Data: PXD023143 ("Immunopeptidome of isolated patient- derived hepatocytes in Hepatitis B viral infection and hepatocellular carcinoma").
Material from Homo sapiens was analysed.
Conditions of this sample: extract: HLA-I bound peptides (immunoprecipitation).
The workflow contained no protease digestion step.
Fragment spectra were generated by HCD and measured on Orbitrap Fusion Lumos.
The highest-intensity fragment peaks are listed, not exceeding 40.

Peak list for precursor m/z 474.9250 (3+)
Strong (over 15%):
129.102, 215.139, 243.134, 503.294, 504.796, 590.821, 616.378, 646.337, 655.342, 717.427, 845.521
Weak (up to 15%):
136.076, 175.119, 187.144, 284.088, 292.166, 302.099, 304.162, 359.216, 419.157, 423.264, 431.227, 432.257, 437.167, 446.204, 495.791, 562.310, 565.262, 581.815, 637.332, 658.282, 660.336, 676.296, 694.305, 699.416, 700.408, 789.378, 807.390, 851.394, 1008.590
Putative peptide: IEGDYKTIAKER
Chance of being right: 99%
PTMs: none; Calculated mass: 1421.7514 Da; Mass error: +1.2 ppm; Matched intensity: 90%; Bond coverage: 11 of 11; Organism: Homo sapiens; Measured neutral mass: 1421.753 Da; Residues the ladder does not order: none
Labelled peaks: 136.08 Y immonium, 175.12 y1, 215.14 a2, 243.13 b2, 284.09 EGD-H2O internal, 292.17 YK internal, 302.10 EGD internal, 304.16 y2, 359.22 y6^2, 423.26 y7^2, 432.26 y3, 495.79 y8-H2O^2, 503.29 y4, 504.80 y8^2, 562.31 y9^2, 581.82 y10-H2O^2, 590.82 y10^2, 616.38 y5, 646.34 y11-H2O^2, 655.34 y11^2, 699.42 y6-H2O, 717.43 y6, 789.38 b7-H2O, 807.39 b7, 845.52 y7, 1008.59 y8